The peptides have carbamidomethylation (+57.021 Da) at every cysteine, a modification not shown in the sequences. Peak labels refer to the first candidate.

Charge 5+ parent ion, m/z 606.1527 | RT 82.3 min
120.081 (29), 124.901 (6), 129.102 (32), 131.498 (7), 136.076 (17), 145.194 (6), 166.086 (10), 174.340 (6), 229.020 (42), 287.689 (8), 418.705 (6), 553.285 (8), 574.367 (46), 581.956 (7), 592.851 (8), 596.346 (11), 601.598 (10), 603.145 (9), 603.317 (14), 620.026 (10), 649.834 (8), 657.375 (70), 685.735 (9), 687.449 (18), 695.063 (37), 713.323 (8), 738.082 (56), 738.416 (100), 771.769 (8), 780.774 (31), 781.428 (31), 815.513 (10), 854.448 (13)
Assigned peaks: 574.367 y5, 287.689 y5^2+, 687.449 y6 +L, 815.513 y7 +Q, 657.375 b15^3+, 695.063 b16^3+ +L, 738.082 b17^3+ +E, 780.774 b18^3+ +Q, 129.102 y1-H2O, 136.076 imm. Y, 738.416 b17^3+ isotope
ID: KIRERIIYIREQWANLEQLSAIRK (toss-up)
Observed mass: 3025.727 Da

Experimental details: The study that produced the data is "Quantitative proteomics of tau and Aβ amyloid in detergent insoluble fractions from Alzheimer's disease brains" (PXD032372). Origin (species): Homo sapiens. Experimental condition: material: frontal cortex; clinical group: Alzheimer's disease. The proteins were cleaved with Lys-N. Instrument: Orbitrap Eclipse; fragmentation: HCD.